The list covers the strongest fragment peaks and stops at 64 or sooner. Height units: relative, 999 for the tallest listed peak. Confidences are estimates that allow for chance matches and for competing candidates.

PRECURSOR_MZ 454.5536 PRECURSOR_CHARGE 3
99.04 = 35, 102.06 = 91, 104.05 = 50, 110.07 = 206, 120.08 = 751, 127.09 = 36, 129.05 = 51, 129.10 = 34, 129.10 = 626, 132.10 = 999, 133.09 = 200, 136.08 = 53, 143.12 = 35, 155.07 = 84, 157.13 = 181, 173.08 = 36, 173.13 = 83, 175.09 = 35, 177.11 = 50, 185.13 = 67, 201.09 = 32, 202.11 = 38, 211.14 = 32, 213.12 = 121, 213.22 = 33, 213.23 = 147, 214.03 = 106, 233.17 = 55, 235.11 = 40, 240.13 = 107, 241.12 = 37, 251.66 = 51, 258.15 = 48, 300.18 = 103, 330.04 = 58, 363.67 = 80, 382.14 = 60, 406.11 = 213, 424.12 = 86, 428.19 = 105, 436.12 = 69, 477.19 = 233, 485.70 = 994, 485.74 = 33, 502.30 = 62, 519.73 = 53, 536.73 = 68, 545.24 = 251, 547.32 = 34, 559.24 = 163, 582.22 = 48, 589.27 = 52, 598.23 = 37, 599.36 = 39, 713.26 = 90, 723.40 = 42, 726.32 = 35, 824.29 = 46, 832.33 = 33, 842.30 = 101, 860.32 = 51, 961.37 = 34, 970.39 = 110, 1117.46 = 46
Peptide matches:
1. KEMAEHEDFLL	secure
Modifications: none
Molecular formula: C60H92N14O20S
Monoisotopic mass: 1360.6333 Da
Precursor error: +4.2 ppm
Explained intensity: 53%
Cleavages seen: 7 of 10
Protein: E3 ubiquitin-protein ligase RNF216 (RNF216, Q9NWF9)
Precursor neutral mass: 1360.639 Da
Order not fixed by the main ion series: K1-E2, M3-E5
Marked peaks: 102.06 [immonium E]; 104.05 [immonium M]; 110.07 [immonium H]; 120.08 [immonium F]; 132.10 [y1]; 201.09 [internal-AE]; 240.13 [b2-H2O]; 241.12 [b2-NH3]; 258.15 [b2]; 363.67 [b6++]; 382.14 [internal-HED]; 428.19 [b7++]; 477.19 [b8-NH3++]; 485.70 [b8++]; 559.24 [b9++]; 589.27 [b5]; 726.32 [b6]; 970.39 [b8]; 1117.46 [b9]

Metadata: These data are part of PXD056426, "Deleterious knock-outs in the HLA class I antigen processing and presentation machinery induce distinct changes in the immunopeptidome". organism=Homo sapiens. Conditions of this sample: strain: HAP1; material: cultured cells; extract: HLA class I immunopeptides (W6/32 immunoprecipitation). No protease digestion was performed before the peptides were measured. Instrument: Q Exactive HF (fragmentation by HCD).